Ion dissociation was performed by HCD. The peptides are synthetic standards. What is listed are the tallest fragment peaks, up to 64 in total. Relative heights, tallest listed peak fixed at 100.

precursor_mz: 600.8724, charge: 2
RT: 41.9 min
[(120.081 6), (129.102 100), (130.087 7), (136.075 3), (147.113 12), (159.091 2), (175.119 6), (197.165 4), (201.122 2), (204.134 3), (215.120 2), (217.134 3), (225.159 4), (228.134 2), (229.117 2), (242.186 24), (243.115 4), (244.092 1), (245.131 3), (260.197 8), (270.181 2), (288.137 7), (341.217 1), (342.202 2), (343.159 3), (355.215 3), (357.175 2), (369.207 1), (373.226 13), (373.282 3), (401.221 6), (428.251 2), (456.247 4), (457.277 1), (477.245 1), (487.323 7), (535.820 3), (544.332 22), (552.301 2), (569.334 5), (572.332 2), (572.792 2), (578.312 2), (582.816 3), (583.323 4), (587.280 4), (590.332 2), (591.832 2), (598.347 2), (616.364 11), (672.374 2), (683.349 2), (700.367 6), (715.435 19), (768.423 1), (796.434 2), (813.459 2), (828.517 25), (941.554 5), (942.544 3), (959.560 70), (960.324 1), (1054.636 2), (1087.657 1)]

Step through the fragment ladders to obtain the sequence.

The neutral mass of the precursor (m/z 600.8724, 2+) is 1199.730 Da.

With water plus a proton (19.018) as the starting point, the y ladder from the C-terminus reads:
y1 147.113: +128.095 = K
y2 260.197: +113.084 = L/I
y3 373.282: +113.085 = L/I
y4 487.323: +114.041 = N
y5 616.364: +129.041 = E
y6 715.435: +99.071 = V
y7 828.517: +113.082 = L/I
y8 959.560: +131.043 = M
y9 1087.657: +128.097 = K
How far from the last y ion to MH+? 113.08 = L/I

b ions read from the N-terminal end; the starting point is a proton (1.007):
b2 242.186: +241.179 = a gap consistent with K + L/I
b3 373.226: +131.040 = M
b? 941.554: +568.328 = an unassigned stretch
b? 1054.636: +113.082 = L/I
Subtract the last b ion from the whole peptide (MH+, less water): 128.09 = K

Match = LKMLVENILK, mass (calc.) = 1199.731 Da. Telling L from I takes more than these masses.

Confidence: 0.99
Explained peaks:
147.113  y1
260.197  y2
373.282  y3
487.323  y4
616.364  y5
715.435  y6
828.517  y7
959.560  y8
1087.657  y9
544.332  y9++
242.186  b2
373.226  b3
941.554  b8
1054.636  b9
129.102  y1-H2O
130.087  y1-NH3
535.820  y9-NH3++
225.159  b2-NH3
355.215  b3-H2O
201.122  int. VE-CO
228.134  int. NI
229.117  int. VE
244.092  int. EN
245.131  int. ML
341.217  int. NIL
342.202  int. LVE
343.159  int. VEN
357.175  int. ENI
456.247  int. LVEN